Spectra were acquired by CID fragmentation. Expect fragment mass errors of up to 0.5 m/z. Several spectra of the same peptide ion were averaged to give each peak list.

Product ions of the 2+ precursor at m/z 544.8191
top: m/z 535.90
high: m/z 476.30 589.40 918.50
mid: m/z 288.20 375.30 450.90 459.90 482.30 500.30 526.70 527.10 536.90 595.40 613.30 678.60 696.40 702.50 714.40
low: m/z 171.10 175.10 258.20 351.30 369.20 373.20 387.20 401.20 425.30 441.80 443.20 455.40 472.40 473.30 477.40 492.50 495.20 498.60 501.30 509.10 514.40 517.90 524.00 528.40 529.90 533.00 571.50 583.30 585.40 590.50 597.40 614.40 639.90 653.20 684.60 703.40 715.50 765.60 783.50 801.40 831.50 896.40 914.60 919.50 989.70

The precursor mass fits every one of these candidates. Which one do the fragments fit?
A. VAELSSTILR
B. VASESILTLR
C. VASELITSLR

Option C.

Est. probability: 99%
Identified fragments: 535.90: p-H2O 2+, 476.30: y4, 589.40: y5, 918.50: y8, 375.30: y3, 702.50: y6, 613.30: b6, 500.30: b5, 450.90: y8-H2O 2+, 696.40: b7-H2O, 595.40: b6-H2O, 482.30: b5-H2O, 714.40: b7, 459.90: y8 2+, 288.20: y2, 919.50: y8 M+1, 831.50: y7, 590.50: y5 M+1, 783.50: b8-H2O, 369.20: b4-H2O, 703.40: y6 M+1, 387.20: b4, 914.60: b9, 801.40: b8, 477.40: y4 M+1, 171.10: b2, 614.40: b6 M+1, 501.30: b5 M+1, 175.10: y1, 715.50: b7 M+1